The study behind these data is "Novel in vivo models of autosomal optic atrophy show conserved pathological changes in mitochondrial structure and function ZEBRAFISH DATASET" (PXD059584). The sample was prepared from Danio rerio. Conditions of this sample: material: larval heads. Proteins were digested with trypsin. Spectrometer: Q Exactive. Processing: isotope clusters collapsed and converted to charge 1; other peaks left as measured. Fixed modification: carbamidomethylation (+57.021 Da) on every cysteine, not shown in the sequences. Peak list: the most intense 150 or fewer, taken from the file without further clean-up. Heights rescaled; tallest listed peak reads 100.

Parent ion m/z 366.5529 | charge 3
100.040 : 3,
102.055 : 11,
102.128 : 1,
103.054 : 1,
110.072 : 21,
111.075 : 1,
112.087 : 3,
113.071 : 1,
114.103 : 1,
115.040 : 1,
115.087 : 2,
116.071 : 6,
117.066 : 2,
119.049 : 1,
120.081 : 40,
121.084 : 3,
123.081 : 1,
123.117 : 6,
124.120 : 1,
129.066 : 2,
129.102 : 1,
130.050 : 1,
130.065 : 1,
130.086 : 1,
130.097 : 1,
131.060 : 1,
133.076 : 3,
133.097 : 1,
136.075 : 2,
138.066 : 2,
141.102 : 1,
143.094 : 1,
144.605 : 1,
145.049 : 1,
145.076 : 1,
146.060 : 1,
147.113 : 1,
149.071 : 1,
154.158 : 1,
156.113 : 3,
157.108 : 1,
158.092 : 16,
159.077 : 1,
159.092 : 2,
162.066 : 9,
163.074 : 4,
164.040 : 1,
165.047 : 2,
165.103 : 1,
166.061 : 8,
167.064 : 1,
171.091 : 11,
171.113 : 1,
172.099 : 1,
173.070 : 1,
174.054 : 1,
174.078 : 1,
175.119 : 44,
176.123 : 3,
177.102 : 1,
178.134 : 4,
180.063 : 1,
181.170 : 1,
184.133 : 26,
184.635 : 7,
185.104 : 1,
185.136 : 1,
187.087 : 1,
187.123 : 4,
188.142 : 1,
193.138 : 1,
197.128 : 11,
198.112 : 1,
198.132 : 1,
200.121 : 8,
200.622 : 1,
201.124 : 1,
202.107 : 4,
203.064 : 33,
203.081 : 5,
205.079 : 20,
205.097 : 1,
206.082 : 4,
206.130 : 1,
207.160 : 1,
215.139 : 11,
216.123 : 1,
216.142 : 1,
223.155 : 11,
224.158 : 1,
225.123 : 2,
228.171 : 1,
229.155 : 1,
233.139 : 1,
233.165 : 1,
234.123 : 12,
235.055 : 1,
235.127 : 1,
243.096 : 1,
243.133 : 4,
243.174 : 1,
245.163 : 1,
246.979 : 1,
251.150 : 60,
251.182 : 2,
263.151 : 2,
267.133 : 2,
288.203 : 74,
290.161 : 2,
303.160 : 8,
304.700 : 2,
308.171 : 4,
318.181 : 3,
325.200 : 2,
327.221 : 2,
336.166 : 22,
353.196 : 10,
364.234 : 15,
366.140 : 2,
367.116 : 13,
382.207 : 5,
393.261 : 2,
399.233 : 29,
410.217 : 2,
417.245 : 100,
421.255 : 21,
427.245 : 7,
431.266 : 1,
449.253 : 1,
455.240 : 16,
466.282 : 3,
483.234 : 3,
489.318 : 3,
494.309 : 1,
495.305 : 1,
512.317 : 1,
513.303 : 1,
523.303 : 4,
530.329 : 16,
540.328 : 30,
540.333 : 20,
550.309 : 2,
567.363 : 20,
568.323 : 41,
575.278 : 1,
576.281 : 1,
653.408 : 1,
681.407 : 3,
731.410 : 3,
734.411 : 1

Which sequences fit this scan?
LHIGFIEIR [0.99]

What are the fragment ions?
102.06 -> imm(E), 110.07 -> imm(H), 111.08 -> imm(H) M+1, 112.09 -> imm(R-NH3), 120.08 -> imm(F), 121.08 -> imm(F) M+1, 144.61 -> y2^2, 157.11 -> y1-H2O, 158.09 -> y1-NH3, 171.11 -> internal-IG, 175.12 -> y1, 176.12 -> y1 M+1, 177.10 -> internal-GF-CO, 200.12 -> y3-H2O^2, 200.62 -> y3-H2O^2 M+1, 201.12 -> y3-H2O^2 M+2, 205.10 -> internal-GF, 215.14 -> internal-IE-CO, 216.14 -> internal-IE-CO M+1, 223.16 -> a2, 224.16 -> a2 M+1, 225.12 -> internal-IE-H2O, 233.14 -> b2-H2O, 243.13 -> internal-IE, 251.15 -> b2, 288.20 -> y2, 308.17 -> internal-HIG, 318.18 -> internal-IGF, 364.23 -> b3, 393.26 -> a4, 399.23 -> y3-H2O, 417.25 -> y3, 421.26 -> b4, 431.27 -> internal-IGFI, 455.24 -> internal-HIGF, 512.32 -> y4-H2O, 513.30 -> y4-NH3, 530.33 -> y4, 540.33 -> a5, 550.31 -> b5-H2O, 568.32 -> b5, 653.41 -> a6, 681.41 -> b6, 734.41 -> y6

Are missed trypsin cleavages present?
Zero.

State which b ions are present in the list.
b2, b3, b4, b5 and b6.

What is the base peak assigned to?
The m/z 417.245 peak is y3, meaning the last 3 residues (EIR), charge 1+.

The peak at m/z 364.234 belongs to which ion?
The peak at m/z 364.234 belongs to b3, i.e. the first 3 residues (LHI), charge 1+.